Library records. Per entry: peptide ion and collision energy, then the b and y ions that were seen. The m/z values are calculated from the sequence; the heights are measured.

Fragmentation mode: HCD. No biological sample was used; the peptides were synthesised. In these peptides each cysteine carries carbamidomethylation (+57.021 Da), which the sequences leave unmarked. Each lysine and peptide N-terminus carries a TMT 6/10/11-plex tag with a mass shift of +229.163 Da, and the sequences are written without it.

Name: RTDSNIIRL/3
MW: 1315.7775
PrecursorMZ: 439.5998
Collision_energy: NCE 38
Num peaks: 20
132.102 4 y(1)
193.639 7 b(1)++
201.147 2 y(3)++
244.163 3 b(2)++
288.203 27 y(2)
301.677 100 b(3)++
345.193 4 b(4)++
386.271 1 b(1)
401.287 39 y(3)
458.756 36 b(6)++
487.319 2 b(2)
514.371 13 y(4)
515.298 11 b(7)++
628.414 9 y(5)
689.378 2 b(4)
715.446 25 y(6)
803.421 9 b(5)
830.473 3 y(7)
916.505 5 b(6)
931.521 3 y(8)

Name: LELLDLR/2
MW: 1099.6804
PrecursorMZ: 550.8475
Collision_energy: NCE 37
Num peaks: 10
175.119 13 y(1)
288.203 100 y(2)
343.254 7 b(1)
472.297 13 b(2)
585.381 12 b(3)
629.398 3 y(5)
698.465 7 b(4)
758.441 3 y(6)
813.492 67 b(5)
926.576 2 b(6)

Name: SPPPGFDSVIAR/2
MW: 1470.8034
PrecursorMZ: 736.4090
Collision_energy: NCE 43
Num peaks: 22
175.119 47 y(1)
246.156 12 y(2)
317.202 78 b(1)
359.240 8 y(3)
414.255 7 b(2)
458.309 7 y(4)
481.259 29 y(9)++
511.308 2 b(3)
529.785 38 y(10)++
545.341 100 y(5)
578.311 3 y(11)++
660.367 9 y(6)
665.382 17 b(5)
807.436 7 y(7)
812.450 4 b(6)
864.457 23 y(8)
927.477 5 b(7)
961.510 52 y(9)
1014.509 7 b(8)
1058.563 25 y(10)
1113.578 5 b(9)
1155.616 36 y(11)

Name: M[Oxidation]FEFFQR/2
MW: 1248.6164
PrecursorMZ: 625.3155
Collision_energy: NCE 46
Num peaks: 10
175.119 100 y(1)
303.178 11 y(2)
377.206 12 b(1)
450.246 9 y(3)
524.274 7 b(2)
597.314 30 y(4)
653.317 13 b(3)
726.357 7 y(5)
800.385 2 b(4)
873.425 15 y(6)

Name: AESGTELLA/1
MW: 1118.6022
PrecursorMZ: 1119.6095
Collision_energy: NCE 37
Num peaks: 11
203.139 2 y(2)
301.207 47 b(1)
430.250 66 b(2)
517.282 28 b(3)
546.313 6 y(5)
574.303 28 b(4)
603.335 3 y(6)
675.351 37 b(5)
804.394 100 b(6)
917.478 33 b(7)
1030.562 8 b(8)